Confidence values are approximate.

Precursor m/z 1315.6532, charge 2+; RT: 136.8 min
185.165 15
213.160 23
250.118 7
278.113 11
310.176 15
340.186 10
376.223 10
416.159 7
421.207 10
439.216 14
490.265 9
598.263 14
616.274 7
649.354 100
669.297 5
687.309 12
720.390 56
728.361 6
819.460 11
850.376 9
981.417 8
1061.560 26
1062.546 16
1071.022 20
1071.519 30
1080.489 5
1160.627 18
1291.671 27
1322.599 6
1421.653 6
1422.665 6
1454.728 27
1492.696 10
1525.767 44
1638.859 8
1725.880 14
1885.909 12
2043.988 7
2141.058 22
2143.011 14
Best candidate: VIYNPGTC[Carbamidomethyl]SIAYMVNQVAPIEYK (confidence 99%)
Molecular formula: C119H184N28O35S2 | Calculated mass: 2629.2920 Da | Bonds covered: 17 of 22 | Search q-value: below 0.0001 | Protein's organism: Aquifex aeolicus | Precursor neutral mass: 2629.292 Da
Fragment assignments:
185.165 15 a_2
213.160 23 b_2
250.118 7 internal-YN-CO
278.113 11 internal-YN
310.176 15 y_2
340.186 10 internal-PIE
376.223 10 b_3
416.159 7 internal-PGTC[Carbamidomethyl]
421.207 10 y_3-H2O
439.216 14 y_3
490.265 9 b_4
598.263 14 ?
616.274 7 internal-PGTC[Carbamidomethyl]SI
649.354 100 y_5
669.297 5 ?
687.309 12 ?
720.390 56 y_6
728.361 6 b_7-NH3
819.460 11 y_7
850.376 9 ?
981.417 8 ?
1061.560 26 y_9
1062.546 16 ?
1071.022 20 y_19²⁺
1071.519 30 y_19²⁺+i
1080.489 5 ?
1160.627 18 y_10
1291.671 27 y_11
1322.599 6 b_12-NH3
1421.653 6 ?
1422.665 6 ?
1454.728 27 y_12
1492.696 10 ?
1525.767 44 y_13
1638.859 8 y_14
1725.880 14 y_15
1885.909 12 y_16
2043.988 7 y_18
2141.058 22 ?
2143.011 14 ?

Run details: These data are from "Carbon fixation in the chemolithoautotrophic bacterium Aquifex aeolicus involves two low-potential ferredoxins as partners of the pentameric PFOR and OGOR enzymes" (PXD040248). Sample species: Aquifex aeolicus. Sample details: strain: VF5; material: cells; medium: SME mineral medium with H2/CO2 and thiosulfate; time: late exponential phase; extract: soluble fraction. Proteolysis was carried out with trypsin. Acquisition: HCD on Q Exactive.